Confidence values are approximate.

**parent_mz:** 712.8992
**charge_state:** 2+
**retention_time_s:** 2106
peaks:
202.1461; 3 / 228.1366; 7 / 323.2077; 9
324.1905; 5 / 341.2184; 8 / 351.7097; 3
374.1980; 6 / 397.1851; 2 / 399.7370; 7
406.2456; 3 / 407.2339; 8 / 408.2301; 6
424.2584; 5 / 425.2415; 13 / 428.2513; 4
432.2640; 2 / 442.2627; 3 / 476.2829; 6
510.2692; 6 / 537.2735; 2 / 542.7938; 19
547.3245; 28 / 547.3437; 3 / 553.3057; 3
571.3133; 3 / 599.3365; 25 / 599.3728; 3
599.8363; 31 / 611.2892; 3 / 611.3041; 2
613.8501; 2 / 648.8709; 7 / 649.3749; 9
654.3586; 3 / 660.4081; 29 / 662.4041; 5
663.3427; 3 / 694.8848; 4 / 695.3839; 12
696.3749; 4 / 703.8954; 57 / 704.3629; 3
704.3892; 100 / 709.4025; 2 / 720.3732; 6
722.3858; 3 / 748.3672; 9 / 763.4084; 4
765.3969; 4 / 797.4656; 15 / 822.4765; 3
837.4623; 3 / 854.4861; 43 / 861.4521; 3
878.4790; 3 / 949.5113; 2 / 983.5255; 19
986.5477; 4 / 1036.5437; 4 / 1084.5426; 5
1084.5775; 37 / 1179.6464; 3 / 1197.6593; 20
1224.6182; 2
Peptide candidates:
#1 QVITEGHLASLTR 99%
Modified residues: none | Precursor mass error: +3.9 ppm | Order not shown by the fragments: L11-R13
Fragment assignments:
476.2829: y4
547.3245: y5
660.4081: y6
797.4656: y7
854.4861: y8
983.5255: y9
1084.5775: y10
542.7938: y10^2
1197.6593: y11
599.3365: y11^2
648.8709: y12^2
228.1366: b2
341.2184: b3
442.2627: b4
571.3133: b5
765.3969: b7
878.4790: b8
949.5113: b9
1036.5437: b10
837.4623: y8-NH3
1179.6464: y11-H2O
323.2077: b3-H2O
324.1905: b3-NH3
424.2584: b4-H2O
425.2415: b4-NH3
553.3057: b5-H2O
611.3041: b6-NH3
748.3672: b7-NH3
374.1980: b7-H2O^2
861.4521: b8-NH3
510.2692: b10-NH3^2
703.8954: precursor-H2O^2
704.3892: precursor-NH3^2
599.8363: y11^2 13C
649.3749: y12^2 13C

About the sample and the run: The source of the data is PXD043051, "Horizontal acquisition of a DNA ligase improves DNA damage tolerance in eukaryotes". Sample organism: Adineta vaga. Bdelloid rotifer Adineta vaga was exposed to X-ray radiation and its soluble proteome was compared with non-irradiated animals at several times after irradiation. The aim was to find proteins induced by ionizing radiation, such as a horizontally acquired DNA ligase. Sample conditions: material: whole animal soluble protein extract. Cleaved with trypsin. MS used: timsTOF Pro.